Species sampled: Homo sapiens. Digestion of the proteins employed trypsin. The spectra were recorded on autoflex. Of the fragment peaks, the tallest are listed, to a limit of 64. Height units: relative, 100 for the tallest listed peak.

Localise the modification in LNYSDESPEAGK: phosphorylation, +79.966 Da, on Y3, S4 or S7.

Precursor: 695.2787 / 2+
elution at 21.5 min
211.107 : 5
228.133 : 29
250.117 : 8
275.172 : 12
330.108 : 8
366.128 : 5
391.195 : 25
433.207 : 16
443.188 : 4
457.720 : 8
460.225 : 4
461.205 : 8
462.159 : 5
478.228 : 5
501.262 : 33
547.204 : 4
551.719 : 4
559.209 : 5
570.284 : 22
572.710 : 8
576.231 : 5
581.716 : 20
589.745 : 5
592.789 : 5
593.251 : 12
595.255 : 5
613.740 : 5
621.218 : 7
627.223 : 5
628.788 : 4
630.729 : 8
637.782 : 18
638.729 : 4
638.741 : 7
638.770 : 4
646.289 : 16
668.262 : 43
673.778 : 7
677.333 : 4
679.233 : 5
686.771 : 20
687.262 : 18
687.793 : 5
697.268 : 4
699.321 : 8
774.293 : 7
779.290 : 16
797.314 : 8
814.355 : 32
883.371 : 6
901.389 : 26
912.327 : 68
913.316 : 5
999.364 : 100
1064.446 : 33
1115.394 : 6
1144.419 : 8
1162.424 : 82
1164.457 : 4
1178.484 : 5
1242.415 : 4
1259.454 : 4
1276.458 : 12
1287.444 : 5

What is seen for b5 at 593.251, y6 at 668.262 and y8 at 912.327 fits S7 and does not fit S4. Compatible with y6 at 668.262, y8 at 912.327 and y9 at 999.364: S7. Not compatible: Y3. Localized to S7: LNYSDES[Phospho]PEAGK.

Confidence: near certain
What each peak is:
b2-NH3 211.107
b2 228.133
y3 275.172
int. YSD 366.128
b3 391.195
b4-H2O 460.225
b4-NH3 461.205
b4 478.228
y5 501.262
y6-H3PO4 570.284
y10-H2O^2 572.710
b5-NH3 576.231
y10^2 581.716
y11-H3PO4^2 589.745
b5 593.251
y11^2 638.741
precursor-H3PO4^2 646.289
y6 668.262
precursor-NH3^2 686.771
y7-H3PO4 699.321
y7-H2O 779.290
y7 797.314
y8-H3PO4 814.355
y9-H3PO4 901.389
y8 912.327
y9 999.364
y10-H3PO4 1064.446
b9 1115.394
y10-H2O 1144.419
y10 1162.424
y11-H3PO4 1178.484
y11-NH3 1259.454
y11 1276.458